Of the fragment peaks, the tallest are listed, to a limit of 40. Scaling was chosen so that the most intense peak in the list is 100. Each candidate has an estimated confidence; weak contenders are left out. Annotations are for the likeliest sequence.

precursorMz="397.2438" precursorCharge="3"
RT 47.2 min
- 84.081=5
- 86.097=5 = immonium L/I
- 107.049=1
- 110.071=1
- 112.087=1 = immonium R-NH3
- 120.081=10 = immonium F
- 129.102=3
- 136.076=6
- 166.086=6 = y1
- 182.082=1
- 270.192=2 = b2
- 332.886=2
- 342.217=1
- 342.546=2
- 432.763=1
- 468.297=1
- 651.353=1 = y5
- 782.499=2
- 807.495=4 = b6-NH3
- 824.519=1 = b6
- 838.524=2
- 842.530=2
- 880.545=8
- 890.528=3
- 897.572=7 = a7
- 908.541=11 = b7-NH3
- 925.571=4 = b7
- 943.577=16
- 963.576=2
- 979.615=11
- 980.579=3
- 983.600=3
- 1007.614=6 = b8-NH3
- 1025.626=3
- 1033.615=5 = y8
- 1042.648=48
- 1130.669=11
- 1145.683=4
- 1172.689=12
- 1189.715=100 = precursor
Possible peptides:
- RLLRERTVF (confidence 99%)
PTMs: none
Formula: C53H92N18O13
Calculated monoisotopic mass: 1188.7091 Da
Precursor mass error: +0.4 ppm
Share of listed intensity explained: 51%
Bond coverage: 6 of 8
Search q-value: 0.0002
Organism: Homo sapiens
Measured neutral mass: 1188.710 Da
Order not shown by the fragments: L3-R4, E5-R6

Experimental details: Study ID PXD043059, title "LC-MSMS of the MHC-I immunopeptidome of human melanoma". In terms of species, the sample is from Homo sapiens. Sample conditions: extract: MHC class I immunoprecipitated peptides. Which protease was used? None; the peptides were measured undigested. MS/MS acquired on orbitrap.